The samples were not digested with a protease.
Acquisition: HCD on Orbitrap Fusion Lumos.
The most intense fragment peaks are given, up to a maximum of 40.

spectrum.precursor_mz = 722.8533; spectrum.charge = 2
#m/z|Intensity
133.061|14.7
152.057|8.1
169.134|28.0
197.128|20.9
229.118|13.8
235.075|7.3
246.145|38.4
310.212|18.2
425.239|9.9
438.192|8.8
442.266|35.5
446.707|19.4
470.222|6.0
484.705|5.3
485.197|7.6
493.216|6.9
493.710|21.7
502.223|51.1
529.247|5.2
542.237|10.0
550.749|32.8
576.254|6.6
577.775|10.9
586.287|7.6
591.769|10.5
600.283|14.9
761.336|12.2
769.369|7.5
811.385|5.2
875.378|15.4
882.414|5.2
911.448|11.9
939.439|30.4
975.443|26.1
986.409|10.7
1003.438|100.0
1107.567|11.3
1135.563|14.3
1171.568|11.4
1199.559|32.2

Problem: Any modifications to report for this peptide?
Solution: Yes. Modification entry: oxidation on M2.

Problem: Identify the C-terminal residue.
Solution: The residue is asparagine (N).

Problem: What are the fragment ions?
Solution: {"y1+ +N": 133.061, "y2+ +L": 246.145, "y4+ +PV": 442.266, "b2+ +SM(+15.99)": 235.075, "b5+ +ANR": 576.254, "b7+ +GQ": 761.336, "b8+ +N": 875.378, "b8++": 438.192, "b9+ +Q": 1003.438, "b9++": 502.223, "b10++ +P": 550.749, "b11+ +V": 1199.559, "b11++": 600.283, "y2-NH3+": 229.118, "y4-NH3+": 425.239, "b8-CH4SO+": 811.385, "b9-CH4SO+": 939.439, "b9-NH3+": 986.409, "b9-H2O++": 493.216, "b9-NH3++": 493.710, "b10-NH3++": 542.237, "b11-CH4SO+": 1135.563, "b11-NH3++": 591.769, "a9+": 975.443, "a11+": 1171.568, "int. PV-CO": 169.134, "int. PV": 197.128, "int. PVL": 310.212}

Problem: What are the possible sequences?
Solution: SM(+15.99)ANRGQNQPVLN
Chance of being right: 99%
Other possibilities: n/a

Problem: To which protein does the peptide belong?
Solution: Carbamoyl-phosphate synthase [ammonia], mitochondrial (CPS1, P31327), residues 312 to 324.

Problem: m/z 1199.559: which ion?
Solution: m/z: 1199.559 | Ion: b11+ | Description: the first 11 residues (SMANRGQNQPV), charge 1+

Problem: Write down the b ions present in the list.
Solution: b2, b5, b7, b8, b9, b10 and b11.